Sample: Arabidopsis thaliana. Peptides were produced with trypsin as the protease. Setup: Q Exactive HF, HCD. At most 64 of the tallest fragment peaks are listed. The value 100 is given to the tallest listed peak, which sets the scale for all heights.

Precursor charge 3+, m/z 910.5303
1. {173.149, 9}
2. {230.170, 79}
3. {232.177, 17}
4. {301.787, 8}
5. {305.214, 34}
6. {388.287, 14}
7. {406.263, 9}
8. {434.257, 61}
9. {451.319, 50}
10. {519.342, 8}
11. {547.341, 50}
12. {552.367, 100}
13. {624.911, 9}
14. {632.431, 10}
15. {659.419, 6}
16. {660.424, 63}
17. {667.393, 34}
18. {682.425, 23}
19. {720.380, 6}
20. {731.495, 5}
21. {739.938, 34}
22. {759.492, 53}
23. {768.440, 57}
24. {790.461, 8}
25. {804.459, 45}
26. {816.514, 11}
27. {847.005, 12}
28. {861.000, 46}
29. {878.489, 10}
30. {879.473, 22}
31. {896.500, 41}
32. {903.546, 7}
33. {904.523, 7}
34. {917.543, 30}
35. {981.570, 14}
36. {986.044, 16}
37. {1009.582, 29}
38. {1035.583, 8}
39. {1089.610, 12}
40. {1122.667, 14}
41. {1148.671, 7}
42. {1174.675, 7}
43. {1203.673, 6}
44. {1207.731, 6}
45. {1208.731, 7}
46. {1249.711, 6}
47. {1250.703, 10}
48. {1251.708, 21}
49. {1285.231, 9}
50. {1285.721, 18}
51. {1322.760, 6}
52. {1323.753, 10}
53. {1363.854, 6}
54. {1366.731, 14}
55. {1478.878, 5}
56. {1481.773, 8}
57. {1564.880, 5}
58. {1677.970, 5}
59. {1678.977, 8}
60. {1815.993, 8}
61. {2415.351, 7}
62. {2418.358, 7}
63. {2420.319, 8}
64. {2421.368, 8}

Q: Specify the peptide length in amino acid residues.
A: Peptide length = 16 residues.

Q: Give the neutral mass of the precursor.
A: 2728.569 Da, i.e. (m/z − 1.00728) × 3.

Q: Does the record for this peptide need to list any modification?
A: Yes, list a TMTpro tag on the N-terminus, a TMTpro tag on K6 and a TMTpro tag on K16.

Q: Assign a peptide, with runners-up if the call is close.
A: (tmtpro)-ELLVGK(tmtpro)DDELLQTDTK(tmtpro) 0.99

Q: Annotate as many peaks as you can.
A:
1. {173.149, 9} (?)
2. {230.170, 79} (?)
3. {232.177, 17} (?)
4. {301.787, 8} (?)
5. {305.214, 34} (intact tag)
6. {388.287, 14} (?)
7. {406.263, 9} (a1)
8. {434.257, 61} (b1)
9. {451.319, 50} (y1)
10. {519.342, 8} (a2)
11. {547.341, 50} (b2)
12. {552.367, 100} (y2)
13. {624.911, 9} (b6++)
14. {632.431, 10} (a3)
15. {659.419, 6} (?)
16. {660.424, 63} (b3)
17. {667.393, 34} (y3)
18. {682.425, 23} (b7++)
19. {720.380, 6} (internal GK(tmtpro)DD)
20. {731.495, 5} (a4)
21. {739.938, 34} (b8++)
22. {759.492, 53} (b4)
23. {768.440, 57} (y4)
24. {790.461, 8} (?)
25. {804.459, 45} (b9++)
26. {816.514, 11} (b5)
27. {847.005, 12} (?)
28. {861.000, 46} (b10++)
29. {878.489, 10} (y5-H2O)
30. {879.473, 22} (y5-NH3)
31. {896.500, 41} (y5)
32. {903.546, 7} (?)
33. {904.523, 7} (precursor-H2O+++)
34. {917.543, 30} (b11++)
35. {981.570, 14} (b12++)
36. {986.044, 16} (y12++)
37. {1009.582, 29} (y6)
38. {1035.583, 8} (y13++)
39. {1089.610, 12} (b14++)
40. {1122.667, 14} (y7)
41. {1148.671, 7} (y15++)
42. {1174.675, 7} (?)
43. {1203.673, 6} (?)
44. {1207.731, 6} (?)
45. {1208.731, 7} (?)
46. {1249.711, 6} (?)
47. {1250.703, 10} (?)
48. {1251.708, 21} (y8)
49. {1285.231, 9} (?)
50. {1285.721, 18} (?)
51. {1322.760, 6} (?)
52. {1323.753, 10} (?)
53. {1363.854, 6} (b7)
54. {1366.731, 14} (y9)
55. {1478.878, 5} (b8)
56. {1481.773, 8} (y10)
57. {1564.880, 5} (?)
58. {1677.970, 5} (?)
59. {1678.977, 8} (?)
60. {1815.993, 8} (?)
61. {2415.351, 7} (?)
62. {2418.358, 7} (?)
63. {2420.319, 8} (?)
64. {2421.368, 8} (?)

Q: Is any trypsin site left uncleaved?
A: Missed sites: 1, after K6.